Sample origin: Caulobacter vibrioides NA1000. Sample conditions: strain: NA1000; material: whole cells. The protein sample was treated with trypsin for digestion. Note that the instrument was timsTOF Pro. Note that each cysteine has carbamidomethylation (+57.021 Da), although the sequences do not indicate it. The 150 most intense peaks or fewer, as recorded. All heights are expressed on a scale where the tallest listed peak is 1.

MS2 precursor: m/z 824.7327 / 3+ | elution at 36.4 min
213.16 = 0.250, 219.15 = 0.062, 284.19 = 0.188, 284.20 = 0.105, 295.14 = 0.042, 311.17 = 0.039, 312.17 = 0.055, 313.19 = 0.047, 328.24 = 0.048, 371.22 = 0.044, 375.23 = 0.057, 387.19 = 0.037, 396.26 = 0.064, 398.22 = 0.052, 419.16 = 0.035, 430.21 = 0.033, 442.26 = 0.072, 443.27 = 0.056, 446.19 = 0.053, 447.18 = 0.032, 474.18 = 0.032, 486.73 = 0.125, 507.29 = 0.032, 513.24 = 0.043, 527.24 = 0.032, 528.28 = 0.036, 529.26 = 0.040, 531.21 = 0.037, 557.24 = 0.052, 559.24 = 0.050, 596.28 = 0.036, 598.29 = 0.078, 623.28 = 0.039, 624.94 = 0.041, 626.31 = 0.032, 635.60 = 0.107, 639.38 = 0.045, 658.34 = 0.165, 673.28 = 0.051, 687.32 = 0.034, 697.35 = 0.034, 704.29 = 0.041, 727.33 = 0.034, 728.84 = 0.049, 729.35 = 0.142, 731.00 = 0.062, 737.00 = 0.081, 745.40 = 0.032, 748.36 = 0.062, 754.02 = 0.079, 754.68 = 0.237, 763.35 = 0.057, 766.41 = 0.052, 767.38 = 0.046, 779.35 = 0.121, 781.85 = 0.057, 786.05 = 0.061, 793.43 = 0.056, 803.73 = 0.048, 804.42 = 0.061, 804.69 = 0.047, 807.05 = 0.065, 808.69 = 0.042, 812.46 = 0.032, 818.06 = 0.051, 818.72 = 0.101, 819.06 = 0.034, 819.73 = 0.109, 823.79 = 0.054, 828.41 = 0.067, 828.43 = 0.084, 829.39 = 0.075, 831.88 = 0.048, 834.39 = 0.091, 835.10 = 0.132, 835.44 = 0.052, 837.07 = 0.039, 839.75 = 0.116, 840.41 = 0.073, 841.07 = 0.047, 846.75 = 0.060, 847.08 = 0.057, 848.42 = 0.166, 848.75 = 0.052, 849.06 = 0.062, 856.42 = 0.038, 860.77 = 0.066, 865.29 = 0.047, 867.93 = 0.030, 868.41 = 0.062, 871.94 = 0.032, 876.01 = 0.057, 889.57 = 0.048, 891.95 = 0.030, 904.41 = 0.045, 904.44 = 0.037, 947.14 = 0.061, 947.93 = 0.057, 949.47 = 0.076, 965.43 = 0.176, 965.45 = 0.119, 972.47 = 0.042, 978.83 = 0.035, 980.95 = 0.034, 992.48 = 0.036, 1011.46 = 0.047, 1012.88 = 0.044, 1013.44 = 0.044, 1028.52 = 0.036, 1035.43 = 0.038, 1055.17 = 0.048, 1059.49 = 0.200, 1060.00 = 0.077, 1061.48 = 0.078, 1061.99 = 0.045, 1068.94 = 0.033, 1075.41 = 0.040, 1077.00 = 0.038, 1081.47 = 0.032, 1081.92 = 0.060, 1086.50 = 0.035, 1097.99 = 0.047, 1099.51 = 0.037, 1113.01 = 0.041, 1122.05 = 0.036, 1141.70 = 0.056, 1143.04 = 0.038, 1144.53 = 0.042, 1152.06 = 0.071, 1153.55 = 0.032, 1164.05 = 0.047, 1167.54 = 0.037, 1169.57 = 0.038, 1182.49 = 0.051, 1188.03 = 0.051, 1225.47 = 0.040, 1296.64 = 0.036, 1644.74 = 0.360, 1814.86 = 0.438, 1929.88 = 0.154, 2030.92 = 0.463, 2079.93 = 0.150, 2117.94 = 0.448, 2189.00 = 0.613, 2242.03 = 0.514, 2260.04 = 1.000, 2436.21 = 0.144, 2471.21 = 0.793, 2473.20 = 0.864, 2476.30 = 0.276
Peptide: VIAASTDGLSTGADEIAHASDDLSR
P(correct): 0.90
Modifications: none
Elemental formula: C101H166N30O42
Calculated mass: 2471.1776 Da
Precursor error: -0.5 ppm
Intensity explained: 39%
Bond coverage: 11 of 24
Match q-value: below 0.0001
From protein: Chemoreceptor McpA (mcpA, Q00986)
Precursor neutral mass: 2471.176 Da
Order not fixed by the main ion series: V1-I2, G8-L9, G12-H18, A19-D22, L23-R25
What each peak is: 375.23: y3 +LSR; 763.35: y7; 728.84: y14++; 779.35: y15++ +T; 1644.74: y16 +S; 1814.86: y18 +GL; 1929.88: y19 +D; 965.45: y19++; 2030.92: y20 +T; 2117.94: y21 +S; 1059.49: y21++; 2189.00: y22 +A; 2260.04: y23 +A; 213.16: b2 +VI; 284.20: b3 +A; 442.26: b5 +AS; 658.34: b7 +TD; 828.43: b9 +GL; 598.29: y11-H2O++; 1086.50: y22-NH3++; 2242.03: y23-H2O; 697.35: b8-H2O; 2079.93: b22-H2O; 818.72: prec-H2O+++; 387.19: int(TDGL); 819.06: prec-H2O+++ 13C